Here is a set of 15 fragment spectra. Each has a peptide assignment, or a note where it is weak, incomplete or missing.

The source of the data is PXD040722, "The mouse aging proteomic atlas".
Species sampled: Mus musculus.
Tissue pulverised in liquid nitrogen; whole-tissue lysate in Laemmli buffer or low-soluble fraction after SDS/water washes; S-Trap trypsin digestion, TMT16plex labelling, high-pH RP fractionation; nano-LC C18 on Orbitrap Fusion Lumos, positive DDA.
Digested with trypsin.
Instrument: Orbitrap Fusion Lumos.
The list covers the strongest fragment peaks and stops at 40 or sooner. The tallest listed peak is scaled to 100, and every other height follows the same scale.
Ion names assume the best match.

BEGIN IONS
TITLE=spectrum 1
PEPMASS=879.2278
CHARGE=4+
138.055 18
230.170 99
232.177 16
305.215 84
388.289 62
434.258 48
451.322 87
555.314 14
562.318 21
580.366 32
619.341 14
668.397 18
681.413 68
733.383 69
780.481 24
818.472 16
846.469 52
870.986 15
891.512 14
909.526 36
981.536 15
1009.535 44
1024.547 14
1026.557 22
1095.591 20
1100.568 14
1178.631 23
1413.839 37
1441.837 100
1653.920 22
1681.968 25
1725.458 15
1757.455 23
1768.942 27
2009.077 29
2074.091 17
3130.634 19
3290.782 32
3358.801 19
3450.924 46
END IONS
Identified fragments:
451.322: y1 +K(tmtpro)
580.366: y2 +E
681.413: y3 +T
780.481: y4 +V
909.526: y5 +E
1024.547: y6 +D
1095.591: y7 +A
434.258: b1 +(tmtpro)-E
562.318: b2 +Q
619.341: b3 +G
733.383: b4 +N
846.469: b5 +I
1009.535: b6 +Y
1441.837: b7 +K(tmtpro)
1653.920: b9 +PN(deam)
891.512: y5-H2O
1178.631: y8-CH4SO
1681.968: y10-CH4SO
818.472: a5
981.536: a6
1413.839: a7
305.215: tag ion
Ranked matches:
1. (tmtpro)-EQGNIYK(tmtpro)PN(deam)NK(tmtpro)AM(ox)ADEVTEK(tmtpro) with an M+1 precursor (55%)
2. (tmtpro)-EQGNIYK(tmtpro)PNN(deam)K(tmtpro)AM(ox)ADEVTEK(tmtpro) with an M+1 precursor (25%)
3. (tmtpro)-EQGNIYK(tmtpro)PNNK(tmtpro)AM(ox)ADEVTEK(tmtpro) with an M+2 precursor (5%)
Deamidation and a 13C precursor both add about 1 Da.
From protein: Caveolin-1 (Cav1, P49817)
Neutral mass: 3512.882 Da (M+1 peak)

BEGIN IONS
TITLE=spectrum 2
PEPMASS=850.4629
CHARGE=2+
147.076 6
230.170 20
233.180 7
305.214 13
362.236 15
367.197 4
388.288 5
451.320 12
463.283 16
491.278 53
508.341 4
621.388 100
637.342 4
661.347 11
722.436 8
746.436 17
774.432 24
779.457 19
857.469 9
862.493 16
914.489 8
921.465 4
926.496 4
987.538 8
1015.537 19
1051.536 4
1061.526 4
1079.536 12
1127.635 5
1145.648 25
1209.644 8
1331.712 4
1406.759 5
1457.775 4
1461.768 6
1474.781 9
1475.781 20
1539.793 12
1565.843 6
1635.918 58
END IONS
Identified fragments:
451.320: y1 +K(tmtpro)
508.341: y2 +G
621.388: y3 +P(ox)
722.436: y4 +T
779.457: y5 +G
926.496: y6 +M(ox)
1209.644: y9 +P(ox)GL
362.236: b1 +(tmtpro)-G
491.278: b2 +E
661.347: b4 +P(ox)G
774.432: b5 +L
921.465: b6 +M(ox)
1079.536: b8 +GT
862.493: y6-CH4SO
1145.648: y9-CH4SO
857.469: b6-CH4SO
914.489: b7-CH4SO
1015.537: b8-CH4SO
1061.526: b8-H2O
463.283: a2
746.436: a5
1051.536: a8
305.214: tag ion
Ranked matches:
1. (tmtpro)-GEP(ox)GLM(ox)GTP(ox)GK(tmtpro) (75%)
Neutral mass: 1698.911 Da

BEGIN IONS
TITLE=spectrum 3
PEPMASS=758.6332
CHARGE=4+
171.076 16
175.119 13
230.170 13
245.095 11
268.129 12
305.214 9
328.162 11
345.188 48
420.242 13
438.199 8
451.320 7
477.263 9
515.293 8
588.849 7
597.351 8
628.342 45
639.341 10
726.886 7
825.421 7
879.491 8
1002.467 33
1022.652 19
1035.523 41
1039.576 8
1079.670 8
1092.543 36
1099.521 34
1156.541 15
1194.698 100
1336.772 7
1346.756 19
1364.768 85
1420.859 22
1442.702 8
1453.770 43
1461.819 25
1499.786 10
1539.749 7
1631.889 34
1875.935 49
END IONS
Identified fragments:
175.119: y1 +R
345.188: y3 +P(ox)G
515.293: y5 +GL
628.342: y6 +P(ox)
1002.467: y10
1099.521: y11 +P
1156.541: y12 +G
420.242: b1 +(tmtpro)-D
477.263: b2 +G
1022.652: b4 +IK(tmtpro)
1079.670: b5 +G
1194.698: b6 +D
1364.768: b8 +P(ox)G
1461.819: b9 +P
1631.889: b11 +P(ox)G
328.162: y3-NH3
825.421: y9-CH4SO
1035.523: y11-CH4SO
1092.543: y12-CH4SO
588.849: b6-H2O²⁺
1346.756: b8-H2O
1336.772: a8
171.076: P(ox)G internal
245.095: PM(ox) internal
268.129: P(ox)GP internal
438.199: P(ox)GPP(ox)G internal
305.214: tag ion
Ranked matches:
1. (tmtpro)-DGIK(tmtpro)GDP(ox)GPP(ox)GPM(ox)GPP(ox)GGM(ox)P(ox)GLP(ox)GR (50%)
2. (tmtpro)-DGIK(tmtpro)GDP(ox)GPP(ox)GP(ox)MGPP(ox)GGM(ox)P(ox)GLP(ox)GR (20%)
These differ only in where the modification sits.
Neutral mass: 3030.504 Da

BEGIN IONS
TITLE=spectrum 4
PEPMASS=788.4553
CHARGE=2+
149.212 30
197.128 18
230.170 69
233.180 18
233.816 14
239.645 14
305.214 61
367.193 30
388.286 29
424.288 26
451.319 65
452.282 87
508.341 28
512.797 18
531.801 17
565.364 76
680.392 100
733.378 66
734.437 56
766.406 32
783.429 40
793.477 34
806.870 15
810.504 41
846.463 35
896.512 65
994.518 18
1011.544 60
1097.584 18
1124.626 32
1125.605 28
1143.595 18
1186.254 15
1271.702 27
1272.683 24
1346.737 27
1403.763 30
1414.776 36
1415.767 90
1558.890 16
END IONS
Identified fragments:
451.319: y1 +K(tmtpro)
783.429: y3 +W(diox)N
896.512: y4 +L
1124.626: y6 +LD
452.282: b1 +(tmtpro)-F
565.364: b2 +L
680.392: b3 +D
793.477: b4 +L
1011.544: b5 +W(diox)
766.406: y3-NH3
994.518: y5-NH3
424.288: a1
305.214: tag ion
Ranked matches:
1. (tmtpro)-FLDLW(diox)NK(tmtpro) (90%)
Theoretical neutral mass: 1574.8954 Da
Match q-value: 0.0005
Neutral mass: 1574.896 Da
Order not fixed by the main ion series: none

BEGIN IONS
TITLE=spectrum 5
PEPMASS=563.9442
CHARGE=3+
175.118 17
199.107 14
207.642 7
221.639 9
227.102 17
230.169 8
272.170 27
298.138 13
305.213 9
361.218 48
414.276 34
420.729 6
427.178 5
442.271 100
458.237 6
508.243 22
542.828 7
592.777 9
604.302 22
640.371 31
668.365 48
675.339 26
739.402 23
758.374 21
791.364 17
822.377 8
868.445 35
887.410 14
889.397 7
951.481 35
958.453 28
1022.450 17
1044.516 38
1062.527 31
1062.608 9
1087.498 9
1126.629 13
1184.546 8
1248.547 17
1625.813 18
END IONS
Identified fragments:
175.118: y1 +R
361.218: y3 +SV
604.302: y5 +QN(deam)
675.339: y6 +A
822.377: y7 +M(ox)
1022.450: y9 +AE
1248.547: y11 +PE
442.271: b1 +(tmtpro)-H
221.639: b1²⁺
668.365: b3 +PE
739.402: b4 +A
868.445: b5 +E
508.243: b6²⁺ +M(ox)
458.237: y4-H2O
758.374: y7-CH4SO
958.453: y9-CH4SO
1087.498: y10-CH4SO
1184.546: y11-CH4SO
951.481: b6-CH4SO
414.276: a1
640.371: a3
199.107: PE-CO internal
227.102: PE internal
298.138: PEA internal
427.178: PEAE internal
305.213: tag ion
Ranked matches:
1. (tmtpro)-HPEAEM(ox)AQN(deam)SVR (95%)
Theoretical neutral mass: 1688.8113 Da
From protein: Junction plakoglobin (Jup, Q02257)
Neutral mass: 1688.811 Da
Order not fixed by the main ion series: P2-E3, Q8-N9, S10-V11

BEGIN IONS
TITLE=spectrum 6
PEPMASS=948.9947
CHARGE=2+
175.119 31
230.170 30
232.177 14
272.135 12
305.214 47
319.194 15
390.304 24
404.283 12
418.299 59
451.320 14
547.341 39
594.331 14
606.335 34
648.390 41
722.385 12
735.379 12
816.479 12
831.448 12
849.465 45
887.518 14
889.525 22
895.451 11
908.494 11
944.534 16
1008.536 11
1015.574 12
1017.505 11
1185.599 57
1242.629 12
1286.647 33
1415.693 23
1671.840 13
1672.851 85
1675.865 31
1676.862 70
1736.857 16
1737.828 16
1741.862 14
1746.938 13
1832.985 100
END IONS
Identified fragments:
175.119: y1 +R
606.335: y5
735.379: y6 +E
418.299: b1 +(tmtpro)-L
547.341: b2 +E
648.390: b3 +T
816.479: b5 +PA
887.518: b6 +A
1015.574: b7 +Q
272.135: y2-NH3
1017.505: y9-CH4SO
1185.599: y11-CH4SO
1286.647: y12-CH4SO
1415.693: y13-CH4SO
390.304: a1
305.214: tag ion
Ranked matches:
1. (tmtpro)-LETPAAQM(ox)EGFLNR (99%)
Theoretical neutral mass: 1895.9736 Da
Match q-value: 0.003
From protein: Spectrin beta chain, non-erythrocytic 1 (Sptbn1, Q62261)
Neutral mass: 1895.975 Da
Termini: one end was not made by the enzyme
Order not fixed by the main ion series: P4-A5, G10-N13

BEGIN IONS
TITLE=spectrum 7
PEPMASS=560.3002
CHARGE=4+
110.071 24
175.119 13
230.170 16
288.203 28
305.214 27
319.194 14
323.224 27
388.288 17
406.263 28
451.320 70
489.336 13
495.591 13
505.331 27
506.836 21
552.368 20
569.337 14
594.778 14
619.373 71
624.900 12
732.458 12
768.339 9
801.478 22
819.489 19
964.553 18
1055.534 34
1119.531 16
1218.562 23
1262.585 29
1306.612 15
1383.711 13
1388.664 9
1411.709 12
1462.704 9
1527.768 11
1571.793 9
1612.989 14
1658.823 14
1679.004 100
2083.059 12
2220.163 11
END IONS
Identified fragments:
451.320: y1 +K(tmtpro)
552.368: y2 +T
1306.612: y9
406.263: b1 +(tmtpro)-T
505.331: b2 +V
619.373: b3 +N
732.458: b4 +L
819.489: b5 +S
1411.709: b10
801.478: b5-H2O
1383.711: a10
305.214: tag ion
Ranked matches:
1. (tmtpro)-TVNLSIPQSETSSTK(tmtpro) with a calcium ion in place of two protons (+37.947 Da); the site is not settled (90%)
From protein: AMP deaminase 1 (Ampd1, Q3V1D3)
Neutral mass: 2237.172 Da

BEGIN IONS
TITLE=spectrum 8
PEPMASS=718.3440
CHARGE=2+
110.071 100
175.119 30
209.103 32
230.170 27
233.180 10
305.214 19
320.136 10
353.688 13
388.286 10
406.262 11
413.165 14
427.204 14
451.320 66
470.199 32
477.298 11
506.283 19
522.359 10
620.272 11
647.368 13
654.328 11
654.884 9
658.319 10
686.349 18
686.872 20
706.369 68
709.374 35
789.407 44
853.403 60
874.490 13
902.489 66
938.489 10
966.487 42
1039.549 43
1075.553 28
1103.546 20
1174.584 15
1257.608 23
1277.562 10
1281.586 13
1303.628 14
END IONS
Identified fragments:
470.199: y4
406.262: b1 +(tmtpro)-T
477.298: b2 +A
706.369: b4 +ND
853.403: b5 +M(ox)
966.487: b6 +I
1103.546: b7 +H
1174.584: b8 +A
1303.628: b9 +E
789.407: b5-CH4SO
902.489: b6-CH4SO
1039.549: b7-CH4SO
938.489: a6
1075.553: a7
686.349: prec-CH4SO²⁺
110.071: immonium H
305.214: tag ion
Ranked matches:
1. (tmtpro)-TANDM(ox)IHAEN (99%)
Theoretical neutral mass: 1434.6734 Da
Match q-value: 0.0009
From protein: Moesin (Msn, P26041)
Neutral mass: 1434.673 Da
Termini: one end was not made by the enzyme
Order not fixed by the main ion series: N3-D4

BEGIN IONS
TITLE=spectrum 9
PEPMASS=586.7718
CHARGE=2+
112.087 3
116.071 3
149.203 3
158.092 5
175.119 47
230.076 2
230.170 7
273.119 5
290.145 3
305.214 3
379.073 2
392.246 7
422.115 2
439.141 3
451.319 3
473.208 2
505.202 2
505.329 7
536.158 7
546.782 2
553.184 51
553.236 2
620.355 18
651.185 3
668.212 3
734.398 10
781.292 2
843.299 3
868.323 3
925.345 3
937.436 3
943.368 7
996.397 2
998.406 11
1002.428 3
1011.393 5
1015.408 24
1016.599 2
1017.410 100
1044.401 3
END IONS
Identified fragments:
175.119: y1 +R
290.145: y2 +D
439.141: y3 +C[+45.9877]
553.184: y4 +N
668.212: y5 +D
781.292: y6 +I
392.246: b1 +[+304.2071]-S
505.329: b2 +I
620.355: b3 +D
734.398: b4 +N
158.092: y1-NH3
273.119: y2-NH3
422.115: y3-NH3
536.158: y4-NH3
651.185: y5-NH3
230.076: DN internal
379.073: DNC[+45.9877] internal
112.087: immonium R-NH3
305.214: tag ion
Ranked matches:
1. [+304.2071]-SIDNC[+45.9877]DR (90%)
From protein: Titin (Ttn, A2ASS6)
Neutral mass: 1171.529 Da

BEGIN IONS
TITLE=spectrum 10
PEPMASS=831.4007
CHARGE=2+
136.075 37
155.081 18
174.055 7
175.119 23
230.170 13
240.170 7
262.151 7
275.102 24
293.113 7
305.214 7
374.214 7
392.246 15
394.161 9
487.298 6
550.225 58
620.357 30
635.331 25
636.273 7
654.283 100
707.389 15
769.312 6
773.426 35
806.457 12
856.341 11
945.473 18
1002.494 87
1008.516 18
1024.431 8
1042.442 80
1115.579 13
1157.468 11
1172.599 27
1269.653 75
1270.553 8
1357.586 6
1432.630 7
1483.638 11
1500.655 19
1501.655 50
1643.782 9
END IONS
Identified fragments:
175.119: y1 +R
262.151: y2 +S
654.283: y5 +SW(diox)S
769.312: y6 +D
856.341: y7 +S
1042.442: y9 +SV
1157.468: y10 +D
1270.553: y11 +L
392.246: b1 +(tmtpro)-S
620.357: b3 +LD
707.389: b4 +S
806.457: b5 +V
1008.516: b7 +SD
550.225: y4-NH3
636.273: y5-H2O
1024.431: y9-H2O
305.214: tag ion
Ranked matches:
1. (tmtpro)-SLDSVSDSW(diox)SSR (85%)
Theoretical neutral mass: 1660.7865 Da
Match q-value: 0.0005
From protein: Microtubule-actin cross-linking factor 1, isoforms 1/2/3/4 (Macf1, Q9QXZ0)
Neutral mass: 1660.787 Da
Order not fixed by the main ion series: S8-S10

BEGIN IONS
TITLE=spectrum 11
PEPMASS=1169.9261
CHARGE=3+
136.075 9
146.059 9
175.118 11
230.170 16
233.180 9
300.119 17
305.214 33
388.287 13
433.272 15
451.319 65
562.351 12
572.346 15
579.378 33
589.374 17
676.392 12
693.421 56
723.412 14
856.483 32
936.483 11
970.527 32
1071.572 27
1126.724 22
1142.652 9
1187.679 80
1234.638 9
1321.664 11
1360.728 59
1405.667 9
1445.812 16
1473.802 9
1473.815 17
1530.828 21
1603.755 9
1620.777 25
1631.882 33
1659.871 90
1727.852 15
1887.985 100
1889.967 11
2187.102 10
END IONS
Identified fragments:
451.319: y1 +K(tmtpro)
579.378: y2 +Q
693.421: y3 +N
856.483: y4 +Y
970.527: y5 +N
1071.572: y6 +T
1234.638: y7 +Y
1321.664: y8 +S
1620.777: y11 +PSD
433.272: b1 +(tmtpro)-Q
589.374: b2 +R
1360.728: b9
1473.815: b10 +I
1530.828: b11 +G
1659.871: b12 +E
1887.985: b14 +ID
2187.102: b17 +PSD
562.351: y2-NH3
676.392: y3-NH3
1603.755: y11-NH3
572.346: b2-NH3
1445.812: a10
1631.882: a12
300.119: DPS internal
136.075: immonium Y
305.214: tag ion
Ranked matches:
1. (tmtpro)-QRPGQGLEW(kyn)IGEIDPSDSYTNYNQK(tmtpro) (80%)
Neutral mass: 3506.756 Da

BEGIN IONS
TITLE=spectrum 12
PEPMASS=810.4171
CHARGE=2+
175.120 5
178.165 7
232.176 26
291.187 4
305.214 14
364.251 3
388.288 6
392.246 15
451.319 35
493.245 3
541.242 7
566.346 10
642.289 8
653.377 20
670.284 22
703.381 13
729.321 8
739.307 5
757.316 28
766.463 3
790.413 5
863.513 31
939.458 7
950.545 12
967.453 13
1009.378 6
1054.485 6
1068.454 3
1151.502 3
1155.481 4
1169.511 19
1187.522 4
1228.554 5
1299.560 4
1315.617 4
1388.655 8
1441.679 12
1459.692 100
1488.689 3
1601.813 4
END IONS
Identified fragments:
451.319: y1 +K[+304.2071]
566.346: y2 +D
653.377: y3 +S
766.463: y4 +L
863.513: y5 +P
950.545: y6 +S
392.246: b1 +[+304.2071]-S
541.242: b2 +C[+45.9877]
670.284: b3 +E
757.316: b4 +S
967.453: b6 +PL
1054.485: b7 +S
1169.511: b8 +D
739.307: b4-H2O
1151.502: b8-H2O
364.251: a1
642.289: a3
729.321: a4
939.458: a6
305.214: tag ion
Ranked matches:
1. [+304.2071]-SC[+45.9877]ESPLSDK[+304.2071] (90%)
Neutral mass: 1618.820 Da

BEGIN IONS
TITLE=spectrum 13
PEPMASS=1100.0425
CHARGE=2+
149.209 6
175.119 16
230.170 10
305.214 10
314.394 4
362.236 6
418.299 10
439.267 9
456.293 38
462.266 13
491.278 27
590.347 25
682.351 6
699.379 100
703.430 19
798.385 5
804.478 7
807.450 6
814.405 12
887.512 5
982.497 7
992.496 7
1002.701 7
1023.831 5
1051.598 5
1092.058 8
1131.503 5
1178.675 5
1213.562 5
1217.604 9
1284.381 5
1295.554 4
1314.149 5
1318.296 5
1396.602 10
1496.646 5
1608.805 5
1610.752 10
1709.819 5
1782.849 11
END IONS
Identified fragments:
175.119: y1 +R
456.293: y4 +PIA
699.379: y6 +NE
814.405: y7 +N[+0.9840]
982.497: y9 +PA
1496.646: y13
362.236: b1 +[+304.2071]-G
491.278: b2 +E
590.347: b3 +V
703.430: b4 +I
804.478: b5 +T
439.267: y4-NH3
682.351: y6-NH3
887.512: b6-H2O
305.214: tag ion
Ranked matches:
1. [+304.2071]-GEVITTYC[+45.9877]PAN[+0.9840]NEPIAR (90%)
From protein: Alpha-aminoadipic semialdehyde dehydrogenase (Aldh7a1, Q9DBF1)
Neutral mass: 2198.070 Da

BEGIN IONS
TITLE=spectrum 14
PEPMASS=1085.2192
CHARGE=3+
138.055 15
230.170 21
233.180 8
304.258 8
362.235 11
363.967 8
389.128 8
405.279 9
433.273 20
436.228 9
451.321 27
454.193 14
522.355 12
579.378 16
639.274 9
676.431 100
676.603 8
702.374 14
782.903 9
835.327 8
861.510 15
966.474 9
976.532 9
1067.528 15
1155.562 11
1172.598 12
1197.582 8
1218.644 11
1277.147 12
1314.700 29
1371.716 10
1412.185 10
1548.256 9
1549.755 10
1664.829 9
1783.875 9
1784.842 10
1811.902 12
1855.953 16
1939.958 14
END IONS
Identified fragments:
451.321: y1 +K(tmtpro)
522.355: y2 +A
579.378: y3 +G
676.431: y4 +P
861.510: y6 +GQ
976.532: y7 +D
1314.700: y11
1371.716: y12 +G
362.235: b1 +(tmtpro)-G
433.273: b2 +A
702.374: b5 +PGD
1172.598: b10
1664.829: b16
1811.902: b17 +F
1939.958: b19 +AG
1155.562: b10-NH3
405.279: a2
454.193: PP(ox)GAD internal
Ranked matches:
1. (tmtpro)-GAPGDRGEAGPP(ox)GPAGFAGPP(ox)GADGQPGAK(tmtpro) (30%)
Neutral mass: 3252.636 Da

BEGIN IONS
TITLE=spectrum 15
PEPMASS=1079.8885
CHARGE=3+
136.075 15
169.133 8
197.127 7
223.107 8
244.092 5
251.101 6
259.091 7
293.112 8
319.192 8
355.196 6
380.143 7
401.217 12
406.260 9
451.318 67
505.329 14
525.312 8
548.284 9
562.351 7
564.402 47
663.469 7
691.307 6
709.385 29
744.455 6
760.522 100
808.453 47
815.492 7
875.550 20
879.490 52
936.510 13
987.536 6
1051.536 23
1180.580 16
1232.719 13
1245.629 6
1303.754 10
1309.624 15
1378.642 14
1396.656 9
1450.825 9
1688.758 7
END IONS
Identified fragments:
451.318: y1 +K(tmtpro)
564.402: y2 +I
663.469: y3 +V
760.522: y4 +P
875.550: y5 +D
1232.719: y8 +D(-h2o)LF
1303.754: y9 +A
1450.825: y10 +F
406.260: b1 +(tmtpro)-T
505.329: b2 +V
562.351: b3 +G
709.385: b4 +M(ox)
808.453: b5 +V
879.490: b6 +A
936.510: b7 +G
1051.536: b8 +D
1180.580: b9 +E
1309.624: b10 +E
1396.656: b11 +S
1688.758: b13 +YE
744.455: b5-CH4SO
815.492: b6-CH4SO
987.536: b8-CH4SO
1245.629: b10-CH4SO
1378.642: b11-H2O
169.133: PV-CO internal
197.127: PV internal
223.107: SY-CO internal
244.092: AGD internal
251.101: SY internal
259.091: EE internal
293.112: YE internal
380.143: ESY internal
136.075: immonium Y
Ranked matches:
1. (tmtpro)-TVGM(ox)VAGDEESYEVFAD(-h2o)LFDPVIK(tmtpro) (85%)
Theoretical neutral mass: 3236.6448 Da
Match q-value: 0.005
From protein: Creatine kinase S-type, mitochondrial (Ckmt2, Q6P8J7)
Neutral mass: 3236.644 Da
Order not fixed by the main ion series: Y12-E13, D17-F19